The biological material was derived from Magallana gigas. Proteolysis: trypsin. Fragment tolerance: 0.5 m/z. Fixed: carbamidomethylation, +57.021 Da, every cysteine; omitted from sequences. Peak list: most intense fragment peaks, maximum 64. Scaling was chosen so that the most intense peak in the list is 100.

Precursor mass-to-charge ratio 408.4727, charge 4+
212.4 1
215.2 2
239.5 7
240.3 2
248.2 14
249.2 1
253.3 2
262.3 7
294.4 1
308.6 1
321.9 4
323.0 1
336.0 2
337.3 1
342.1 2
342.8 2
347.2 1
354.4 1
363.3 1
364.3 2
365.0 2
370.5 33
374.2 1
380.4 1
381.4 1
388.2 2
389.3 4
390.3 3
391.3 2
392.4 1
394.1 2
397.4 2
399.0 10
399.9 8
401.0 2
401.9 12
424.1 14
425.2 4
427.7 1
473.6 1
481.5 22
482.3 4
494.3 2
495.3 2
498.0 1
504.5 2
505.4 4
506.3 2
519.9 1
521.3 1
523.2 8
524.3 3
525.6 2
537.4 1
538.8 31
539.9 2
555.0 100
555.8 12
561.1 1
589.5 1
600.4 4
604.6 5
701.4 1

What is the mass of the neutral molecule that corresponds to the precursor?
With 1.00728 as the proton mass, (m/z − 1.00728) × 4 = 1629.862 Da.

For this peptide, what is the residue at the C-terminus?
Lysine, written K.

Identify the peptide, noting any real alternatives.
1. QHSAVFDRPVSLFK (99%)

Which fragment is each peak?
494.3 y(4); 481.5 y(8) 2+; 555.0 y(9) 2+; 370.5 y(9) 3+; 523.2 b(5); 424.1 b(4) or y(7) 2+; 524.3 b(5) 13C

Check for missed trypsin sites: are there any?
It has none.

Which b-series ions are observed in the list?
b5.